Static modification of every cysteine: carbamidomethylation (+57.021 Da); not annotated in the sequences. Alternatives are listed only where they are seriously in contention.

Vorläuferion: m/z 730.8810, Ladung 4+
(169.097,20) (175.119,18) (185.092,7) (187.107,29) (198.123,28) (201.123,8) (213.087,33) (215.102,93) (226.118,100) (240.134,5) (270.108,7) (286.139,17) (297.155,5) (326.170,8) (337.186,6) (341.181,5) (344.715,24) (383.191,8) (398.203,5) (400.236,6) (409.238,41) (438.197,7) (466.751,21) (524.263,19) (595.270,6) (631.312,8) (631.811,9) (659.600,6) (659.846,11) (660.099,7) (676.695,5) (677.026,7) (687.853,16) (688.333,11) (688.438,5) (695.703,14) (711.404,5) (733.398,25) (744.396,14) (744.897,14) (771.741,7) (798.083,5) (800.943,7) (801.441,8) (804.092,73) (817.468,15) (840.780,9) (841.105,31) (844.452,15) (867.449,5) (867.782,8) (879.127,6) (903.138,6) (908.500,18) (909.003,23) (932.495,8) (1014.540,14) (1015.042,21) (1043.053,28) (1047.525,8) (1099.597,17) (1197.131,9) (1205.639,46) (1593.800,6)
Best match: VDAPQPDIGPDKSLLLVDDDEPFLRR - very strong
Theoretical neutral mass: 2919.4978 Da | Precursor error: -1.0 ppm | Share of listed intensity explained: 90% | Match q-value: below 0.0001 | Protein: Photosynthetic apparatus regulatory protein RegA (regA, A0A5C6) | Location: 2-27 | Protein's organism: Ruegeria pomeroyi | Precursor neutral mass: 2919.495 Da | Order not fixed by the main ion series: V1-D2, P10-D11, V17-D18, P22-R25
Ions assigned: PQ internal 226.118, b2 215.102, y21^3 804.092, y21^2 1205.639, y6^2 409.238, PD internal 213.087, a2 187.107, y18^2 1043.053, PQ-28 internal 198.123, y19^3 733.398, y5^2 344.715, y15^2 13C 909.003, y7^2 466.751, y17^2 13C 1015.042, AP internal 169.097, y8^2 524.263, y15^2 908.500, y1 175.119, b3 286.139, y19^2 1099.597, y11^2 687.853, y14^2 844.452, y6 817.468, y12^2 13C 744.897, y12^2 744.396, y18^3 695.703, y17^2 1014.540, y23^4 13C 659.846, y21-17^2 1197.131, y10^2 13C 631.811, y7 932.495, b4 383.191, PDI internal 326.170, y13^2 13C 801.441, SL internal 201.123, y10^2 631.312, y8 1047.525, PD-28 internal 185.092, GPD internal 270.108, y13^2 800.943, PQPD internal 438.197, y23^4 13C2 660.099, y17^3 13C 677.026, y20^3 771.741, y6-18^2 400.236, y23^3 879.127, PDIGPD internal 595.270, y23^4 659.600, GPDK internal 398.203, y17^3 676.695, APQ internal 297.155, PDK internal 341.181

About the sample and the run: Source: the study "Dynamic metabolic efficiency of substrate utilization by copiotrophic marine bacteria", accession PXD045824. Organisms in this study: Alteromonas macleodii and Ruegeria pomeroyi DSS-3. Conditions of this sample: strain: DSS-3; material: cells; medium: acetate. The proteins had been digested by trypsin. Measurements were performed with Orbitrap Fusion as the instrument.